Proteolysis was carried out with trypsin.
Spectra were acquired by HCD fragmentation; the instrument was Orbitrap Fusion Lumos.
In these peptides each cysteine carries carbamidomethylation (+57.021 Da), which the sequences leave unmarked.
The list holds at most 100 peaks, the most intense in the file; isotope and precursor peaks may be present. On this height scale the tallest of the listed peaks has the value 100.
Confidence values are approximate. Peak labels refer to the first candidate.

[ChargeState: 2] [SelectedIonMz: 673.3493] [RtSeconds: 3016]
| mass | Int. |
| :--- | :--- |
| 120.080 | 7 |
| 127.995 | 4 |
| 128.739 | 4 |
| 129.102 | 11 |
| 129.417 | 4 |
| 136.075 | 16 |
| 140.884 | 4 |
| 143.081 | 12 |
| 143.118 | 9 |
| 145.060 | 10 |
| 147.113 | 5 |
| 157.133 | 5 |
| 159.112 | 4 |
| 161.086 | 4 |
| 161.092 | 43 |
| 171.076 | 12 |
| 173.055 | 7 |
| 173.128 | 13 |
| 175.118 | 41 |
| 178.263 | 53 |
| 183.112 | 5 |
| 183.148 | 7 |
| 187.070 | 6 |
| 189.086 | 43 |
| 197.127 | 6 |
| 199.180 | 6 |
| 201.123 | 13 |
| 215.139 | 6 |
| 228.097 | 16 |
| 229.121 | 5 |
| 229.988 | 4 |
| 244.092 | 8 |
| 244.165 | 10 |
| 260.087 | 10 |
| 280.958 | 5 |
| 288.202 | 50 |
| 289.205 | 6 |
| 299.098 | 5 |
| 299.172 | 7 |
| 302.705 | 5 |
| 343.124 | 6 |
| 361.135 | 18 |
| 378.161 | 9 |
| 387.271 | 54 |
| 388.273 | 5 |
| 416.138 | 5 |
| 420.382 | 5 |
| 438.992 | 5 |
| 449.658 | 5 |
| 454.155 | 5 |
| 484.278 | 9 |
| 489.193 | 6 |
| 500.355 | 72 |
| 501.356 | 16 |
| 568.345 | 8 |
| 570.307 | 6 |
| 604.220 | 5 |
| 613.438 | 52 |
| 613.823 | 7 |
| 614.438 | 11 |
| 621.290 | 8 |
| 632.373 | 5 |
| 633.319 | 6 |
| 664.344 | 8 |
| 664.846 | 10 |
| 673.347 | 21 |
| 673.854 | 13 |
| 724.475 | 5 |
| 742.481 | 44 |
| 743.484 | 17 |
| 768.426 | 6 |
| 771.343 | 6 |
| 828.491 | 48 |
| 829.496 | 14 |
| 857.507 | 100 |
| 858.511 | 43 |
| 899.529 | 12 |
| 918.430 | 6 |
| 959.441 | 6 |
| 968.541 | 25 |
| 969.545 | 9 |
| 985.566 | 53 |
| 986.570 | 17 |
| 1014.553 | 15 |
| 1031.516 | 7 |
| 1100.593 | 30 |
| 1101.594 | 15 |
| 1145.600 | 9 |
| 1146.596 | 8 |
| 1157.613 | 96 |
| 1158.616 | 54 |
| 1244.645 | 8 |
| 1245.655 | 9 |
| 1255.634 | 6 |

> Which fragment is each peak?
175.12 y1 +R, 288.20 y2 +I, 387.27 y3 +V, 500.36 y4 +L, 613.44 y5 +I, 742.48 y6 +E, 857.51 y7 +D, 985.57 y8 +Q, 1100.59 y9 +N[+0.9840], 1157.61 y10 +G, 1244.65 y11 +S, 189.09 b2 +TS, 361.14 b4 +GN[+0.9840], 489.19 b5 +Q, 604.22 b6 +D, 724.48 y6-H2O, 968.54 y8-NH3, 484.28 y8-H2O²⁺, 570.31 y10-H2O²⁺, 613.82 y11-H2O²⁺, 171.08 b2-H2O, 228.10 b3-H2O, 343.12 b4-H2O, 161.09 a2, 664.34 p-H2O²⁺, 673.35 p²⁺, 145.06 internal-SG, 173.06 internal-GN[+0.9840], 244.09 internal-N[+0.9840]Q, 260.09 internal-SGN[+0.9840], 416.14 internal-GN[+0.9840]QD, 289.21 y2 isotope, 388.27 y3 isotope, 501.36 y4 isotope, 614.44 y5 isotope, 664.85 p-H2O²⁺ isotope, 673.85 p²⁺ isotope, 743.48 y6 isotope, 858.51 y7 isotope, 969.55 y8-NH3 isotope, 986.57 y8 isotope, 1101.59 y9 isotope, 1158.62 y10 isotope, 1245.66 y11 isotope

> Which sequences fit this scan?
TSGN[+0.9840]QDEILVIR (prob. 0.99)

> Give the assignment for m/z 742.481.
The peak at m/z 742.481 is the ion y6, which here means the last 6 residues (EILVIR), charge 1+.

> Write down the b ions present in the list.
b2, b4, b5 and b6.

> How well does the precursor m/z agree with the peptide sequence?
The calculated m/z comes out at 673.3515, for an error of -3.3 ppm.

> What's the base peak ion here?
m/z 857.507 = y7; the last 7 residues (DEILVIR), charge 1+.